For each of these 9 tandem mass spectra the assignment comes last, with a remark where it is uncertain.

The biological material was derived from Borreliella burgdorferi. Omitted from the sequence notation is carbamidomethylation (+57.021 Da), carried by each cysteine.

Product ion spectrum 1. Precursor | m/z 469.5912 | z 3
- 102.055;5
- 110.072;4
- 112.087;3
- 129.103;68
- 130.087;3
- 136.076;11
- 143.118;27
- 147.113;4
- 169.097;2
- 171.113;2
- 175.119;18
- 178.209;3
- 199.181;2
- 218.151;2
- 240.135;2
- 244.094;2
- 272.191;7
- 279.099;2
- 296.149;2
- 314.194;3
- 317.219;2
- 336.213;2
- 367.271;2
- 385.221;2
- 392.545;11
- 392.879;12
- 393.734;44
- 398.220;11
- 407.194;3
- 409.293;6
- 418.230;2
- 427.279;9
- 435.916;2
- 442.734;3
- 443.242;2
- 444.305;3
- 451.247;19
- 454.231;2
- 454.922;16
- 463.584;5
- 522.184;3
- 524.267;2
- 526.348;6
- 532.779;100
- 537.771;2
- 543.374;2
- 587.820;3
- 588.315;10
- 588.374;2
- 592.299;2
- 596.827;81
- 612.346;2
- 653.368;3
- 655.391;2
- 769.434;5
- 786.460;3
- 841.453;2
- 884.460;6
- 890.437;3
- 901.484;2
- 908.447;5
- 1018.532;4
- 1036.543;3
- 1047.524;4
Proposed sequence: (+42.01)-GIKYDNEVIRR as its M+2 isotope
Confidence: high, 90%
Theoretical neutral mass: 1403.7521 Da
Identified fragments: y8++ (532.779), y9++ (596.827), y6++ (393.734), y7++ (451.247), y1 (175.119), y9+++ (398.220), imm Y (136.076), y9-NH3++ (588.315), y3-NH3 (427.279), y4++ (272.191), y4-NH3 (526.348), y7-NH3 (884.460), y6-NH3 (769.434), imm E (102.055), y8-NH3 (1047.524), internal KYD (407.194), imm R-NH3 (112.087), y10++ (653.368), y3 (444.305), y6 (786.460), y7-NH3++ (442.734), y9-H2O++ (587.820), y2-NH3 (314.194), internal YDNE (522.184), y4 (543.374), y7-NH3++ isotope (443.242), y8-NH3++ (524.267), internal NE (244.094), y5-NH3 (655.391), internal YD (279.099), b3++ (171.113), y7 (901.484), y6-NH3++ (385.221), y10+++ (435.916)

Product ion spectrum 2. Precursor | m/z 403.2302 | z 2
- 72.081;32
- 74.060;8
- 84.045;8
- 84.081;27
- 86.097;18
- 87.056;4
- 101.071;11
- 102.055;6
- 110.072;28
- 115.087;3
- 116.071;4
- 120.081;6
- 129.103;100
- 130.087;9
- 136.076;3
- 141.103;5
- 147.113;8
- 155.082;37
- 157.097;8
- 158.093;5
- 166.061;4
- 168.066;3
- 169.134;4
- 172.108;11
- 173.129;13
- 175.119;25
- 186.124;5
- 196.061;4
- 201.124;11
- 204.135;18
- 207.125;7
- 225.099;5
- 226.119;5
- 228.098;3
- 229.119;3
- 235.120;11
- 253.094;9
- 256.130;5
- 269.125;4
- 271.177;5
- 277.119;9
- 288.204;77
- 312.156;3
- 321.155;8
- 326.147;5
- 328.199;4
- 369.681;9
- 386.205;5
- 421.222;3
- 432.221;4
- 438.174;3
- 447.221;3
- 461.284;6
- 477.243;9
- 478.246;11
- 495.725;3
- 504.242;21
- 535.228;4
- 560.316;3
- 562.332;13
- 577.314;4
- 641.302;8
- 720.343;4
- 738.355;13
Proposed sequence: no confident match

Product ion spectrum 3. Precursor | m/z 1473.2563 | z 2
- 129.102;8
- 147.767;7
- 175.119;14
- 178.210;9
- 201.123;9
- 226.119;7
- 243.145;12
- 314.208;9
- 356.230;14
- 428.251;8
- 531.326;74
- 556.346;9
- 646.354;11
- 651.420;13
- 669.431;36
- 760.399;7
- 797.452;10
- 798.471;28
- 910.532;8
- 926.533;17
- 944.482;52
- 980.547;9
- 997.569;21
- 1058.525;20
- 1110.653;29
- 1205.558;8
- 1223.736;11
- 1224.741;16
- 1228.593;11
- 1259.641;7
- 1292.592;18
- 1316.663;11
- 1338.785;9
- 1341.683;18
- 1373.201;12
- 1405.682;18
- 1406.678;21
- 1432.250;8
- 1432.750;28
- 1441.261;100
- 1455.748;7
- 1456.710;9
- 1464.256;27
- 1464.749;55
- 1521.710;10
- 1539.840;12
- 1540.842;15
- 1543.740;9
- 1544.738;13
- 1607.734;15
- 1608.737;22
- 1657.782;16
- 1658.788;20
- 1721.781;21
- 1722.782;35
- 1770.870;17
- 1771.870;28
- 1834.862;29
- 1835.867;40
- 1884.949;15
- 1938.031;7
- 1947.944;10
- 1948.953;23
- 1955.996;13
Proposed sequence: SILNKIEQAILN(+0.98)SDLSM(+15.99)NPSNDGSVIR
Confidence: moderate, 70%
Lower-ranked matches: SILNKIEQAILNSDLSM(+15.99)NPSNDGSVIR as its M+1 isotope, very low, 20%
Deamidation and a 13C precursor both add about 1 Da.
Identified fragments under the best match: p-CH4SO++ (1441.261), y5 (531.326), p-NH3++ (1464.749), y9 (944.482), y17 (1835.867), b6 (669.431), y16 (1722.782), b10 (1110.653), y17-CH4SO (1771.870), b7 (798.471), p-H2O++ (1464.256), y18 (1948.953), y15 isotope (1608.737), b9 (997.569), y13 isotope (1406.678), y10 (1058.525), y12 (1292.592), y13 (1405.682), y13-CH4SO (1341.683), b8 (926.533), b11 isotope (1224.741), b14 (1540.842), y18-CH4SO (1884.949), y15 (1607.734), y1 (175.119), internal LNK (356.230), y15-CH4SO isotope (1544.738), b6-H2O (651.420), internal NK (243.145), y25++ (1373.201), b11 (1223.736), y12-CH4SO (1228.593), y24++ (1316.663), y6 (646.354), b5 (556.346), y15-CH4SO (1543.740), b3 (314.208), b2 (201.123), b9-NH3 (980.547), y14-CH4SO (1456.710), b4 (428.251), y11 (1205.558), b18-CH4SO (1938.031), y23++ (1259.641), y7 (760.399)

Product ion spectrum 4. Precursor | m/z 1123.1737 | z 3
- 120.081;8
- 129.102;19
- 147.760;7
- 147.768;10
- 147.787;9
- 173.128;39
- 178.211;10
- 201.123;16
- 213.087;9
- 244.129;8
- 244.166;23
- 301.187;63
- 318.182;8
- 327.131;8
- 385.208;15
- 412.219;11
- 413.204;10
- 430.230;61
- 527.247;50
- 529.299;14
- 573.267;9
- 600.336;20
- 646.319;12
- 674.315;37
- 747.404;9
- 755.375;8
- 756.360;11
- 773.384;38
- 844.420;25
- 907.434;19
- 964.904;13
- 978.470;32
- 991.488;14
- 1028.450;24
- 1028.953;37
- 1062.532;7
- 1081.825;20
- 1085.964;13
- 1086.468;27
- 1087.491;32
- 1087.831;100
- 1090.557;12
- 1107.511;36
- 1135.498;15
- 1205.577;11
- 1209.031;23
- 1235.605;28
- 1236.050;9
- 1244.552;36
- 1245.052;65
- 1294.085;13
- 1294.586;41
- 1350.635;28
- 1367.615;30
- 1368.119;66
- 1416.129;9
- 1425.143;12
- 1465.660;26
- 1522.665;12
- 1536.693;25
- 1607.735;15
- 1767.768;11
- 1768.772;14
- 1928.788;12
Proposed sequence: (+42.01)-TVM(+15.99)ENFVAFVDKCCAADDKEACFAVEGPK as its M+1 isotope
Confidence: moderate, 80%
Lower-ranked matches: (+42.01)-TVM(+15.99)EN(+0.98)FVAFVDKCCAADDKEACFAVEGPK, very low, 10%
Deamidation and a 13C precursor both add about 1 Da.
Identified fragments under the best match: y24++ isotope (1368.119), y22++ isotope (1245.052), y3 (301.187), y4 (430.230), y23++ isotope (1294.586), y18++ isotope (1028.953), y10 (1107.511), y22++ (1244.552), y9 (978.470), y24++ (1367.615), y12 (1350.635), y11 (1235.605), y19++ isotope (1086.468), y13 (1465.660), y14 (1536.693), y18++ (1028.450), y21++ (1209.031), y2 (244.166), y6 (600.336), y8 (907.434), y1-H2O (129.102), y20++ (1135.498), y15 (1607.735), y5 (529.299), y16 isotope (1768.772), y19++ (1085.964), y23++ (1294.085), y4-H2O (412.219), y16 (1767.768), y4-NH3 (413.204), y7 (747.404), y25-NH3++ (1416.129), imm F (120.081), internal FVA (318.182), internal DK (244.129)

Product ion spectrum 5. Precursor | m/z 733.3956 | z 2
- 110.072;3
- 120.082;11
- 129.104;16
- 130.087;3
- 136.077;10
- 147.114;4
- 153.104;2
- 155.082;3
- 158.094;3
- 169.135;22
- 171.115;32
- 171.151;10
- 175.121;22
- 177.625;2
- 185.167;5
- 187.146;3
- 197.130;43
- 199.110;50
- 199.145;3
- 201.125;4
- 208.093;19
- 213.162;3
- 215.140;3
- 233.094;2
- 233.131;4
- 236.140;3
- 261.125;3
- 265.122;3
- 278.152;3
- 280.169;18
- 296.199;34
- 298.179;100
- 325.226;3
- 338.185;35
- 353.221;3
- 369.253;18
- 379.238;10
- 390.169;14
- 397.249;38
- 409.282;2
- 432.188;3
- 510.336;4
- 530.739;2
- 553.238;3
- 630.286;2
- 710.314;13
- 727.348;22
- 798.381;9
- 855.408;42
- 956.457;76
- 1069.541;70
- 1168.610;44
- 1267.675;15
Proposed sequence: not identified

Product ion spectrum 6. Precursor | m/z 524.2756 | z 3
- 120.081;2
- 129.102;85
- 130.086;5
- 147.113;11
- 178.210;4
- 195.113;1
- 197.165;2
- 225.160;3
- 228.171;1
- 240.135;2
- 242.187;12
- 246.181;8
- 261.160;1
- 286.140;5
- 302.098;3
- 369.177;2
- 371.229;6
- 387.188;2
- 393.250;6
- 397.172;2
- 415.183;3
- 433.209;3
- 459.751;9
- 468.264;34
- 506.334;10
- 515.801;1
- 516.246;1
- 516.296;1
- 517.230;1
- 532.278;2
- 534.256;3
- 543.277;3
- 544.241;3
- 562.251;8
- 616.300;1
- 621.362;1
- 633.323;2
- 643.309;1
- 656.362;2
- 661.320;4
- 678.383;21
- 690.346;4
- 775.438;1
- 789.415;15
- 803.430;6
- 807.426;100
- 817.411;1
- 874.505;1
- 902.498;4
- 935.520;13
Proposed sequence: not identified

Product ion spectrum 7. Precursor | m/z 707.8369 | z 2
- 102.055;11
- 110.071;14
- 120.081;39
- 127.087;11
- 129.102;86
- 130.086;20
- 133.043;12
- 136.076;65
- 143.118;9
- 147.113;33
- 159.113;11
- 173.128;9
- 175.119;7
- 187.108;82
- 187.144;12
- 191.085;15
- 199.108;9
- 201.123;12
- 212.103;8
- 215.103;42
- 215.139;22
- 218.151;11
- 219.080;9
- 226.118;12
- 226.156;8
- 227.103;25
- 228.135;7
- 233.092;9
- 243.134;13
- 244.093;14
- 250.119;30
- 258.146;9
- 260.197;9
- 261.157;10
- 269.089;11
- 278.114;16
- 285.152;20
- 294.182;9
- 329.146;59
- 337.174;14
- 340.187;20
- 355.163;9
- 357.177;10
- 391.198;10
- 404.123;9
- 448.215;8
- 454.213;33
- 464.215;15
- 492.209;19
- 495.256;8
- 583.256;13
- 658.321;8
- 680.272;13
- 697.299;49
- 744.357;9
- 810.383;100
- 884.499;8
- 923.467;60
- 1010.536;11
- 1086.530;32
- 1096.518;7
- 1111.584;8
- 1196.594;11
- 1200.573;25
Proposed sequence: DVNYIINECFK
Confidence: very high, 99%
Theoretical neutral mass: 1413.6599 Da | Precursor mass error: -0.4 ppm
Identified fragments: y6 (810.383), y1-H2O (129.102), a2 (187.108), imm Y (136.076), y7 (923.467), b3 (329.146), y5 (697.299), b2 (215.103), imm F (120.081), y1 (147.113), y3 (454.213), y8 (1086.530), internal NY-CO (250.119), y9 (1200.573), y1-NH3 (130.086), b4 (492.209), internal NY (278.114), a4 (464.215), internal NE (244.093), y5-NH3 (680.272), y4 (583.256), imm C(cam) (133.043), imm E (102.055), internal INE (357.177), internal NYI (391.198), y2 (294.182), internal NEC (404.123), internal IN (228.135)

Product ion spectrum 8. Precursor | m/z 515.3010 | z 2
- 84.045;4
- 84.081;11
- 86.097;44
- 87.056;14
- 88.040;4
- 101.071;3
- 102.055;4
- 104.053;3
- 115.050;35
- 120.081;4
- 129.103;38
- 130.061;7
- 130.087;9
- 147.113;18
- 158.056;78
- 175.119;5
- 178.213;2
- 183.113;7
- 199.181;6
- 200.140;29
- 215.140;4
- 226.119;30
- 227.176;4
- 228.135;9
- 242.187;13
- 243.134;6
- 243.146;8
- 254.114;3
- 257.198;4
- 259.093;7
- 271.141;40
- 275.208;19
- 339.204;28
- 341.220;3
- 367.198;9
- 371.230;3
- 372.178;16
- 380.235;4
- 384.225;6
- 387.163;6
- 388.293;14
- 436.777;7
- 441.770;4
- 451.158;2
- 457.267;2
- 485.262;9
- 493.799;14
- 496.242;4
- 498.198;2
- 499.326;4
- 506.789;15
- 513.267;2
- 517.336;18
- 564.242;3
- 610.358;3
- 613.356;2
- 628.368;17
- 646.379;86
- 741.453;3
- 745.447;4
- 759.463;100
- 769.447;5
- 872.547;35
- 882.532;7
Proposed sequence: (+42.01)-N(+0.98)LLEELKK
Confidence: moderate, 80%
Lower-ranked matches: (+42.01)-NLLEELKK as its M+1 isotope, very low, 10%
Deamidation and a 13C precursor both add about 1 Da.
Identified fragments under the best match: y6 (759.463), y5 (646.379), imm L/I (86.097), y1-H2O (129.103), y7 (872.547), y2 (275.208), y1 (147.113), y4 (517.336), y5-H2O (628.368), internal LEE (372.178), y3 (388.293), internal LK (242.187), imm K-NH3 (84.081), y1-NH3 (130.087), internal LLEE (485.262), internal EE (259.093), y7++ (436.777), internal LL-CO (199.181), a2 (243.134), y4-H2O (499.326), y2-H2O (257.198), y6++ (380.235), imm E (102.055), internal LL (227.176), imm E-H2O (84.045), y6-H2O++ (371.230), y6-H2O (741.453)

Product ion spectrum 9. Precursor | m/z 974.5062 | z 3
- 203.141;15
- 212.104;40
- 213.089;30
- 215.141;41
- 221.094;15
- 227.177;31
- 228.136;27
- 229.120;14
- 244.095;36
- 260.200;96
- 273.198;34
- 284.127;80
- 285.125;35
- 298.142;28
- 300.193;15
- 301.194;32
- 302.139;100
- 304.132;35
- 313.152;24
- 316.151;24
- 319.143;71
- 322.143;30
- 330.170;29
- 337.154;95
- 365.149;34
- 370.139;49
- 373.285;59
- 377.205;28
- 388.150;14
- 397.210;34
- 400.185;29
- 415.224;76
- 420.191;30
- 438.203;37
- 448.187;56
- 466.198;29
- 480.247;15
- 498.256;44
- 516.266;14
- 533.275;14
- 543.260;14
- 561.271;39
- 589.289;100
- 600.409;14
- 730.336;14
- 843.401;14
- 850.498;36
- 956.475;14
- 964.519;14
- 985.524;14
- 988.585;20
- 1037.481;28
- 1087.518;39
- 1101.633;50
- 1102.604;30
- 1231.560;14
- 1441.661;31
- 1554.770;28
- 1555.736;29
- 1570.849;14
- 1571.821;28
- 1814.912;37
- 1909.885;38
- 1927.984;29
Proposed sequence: unassigned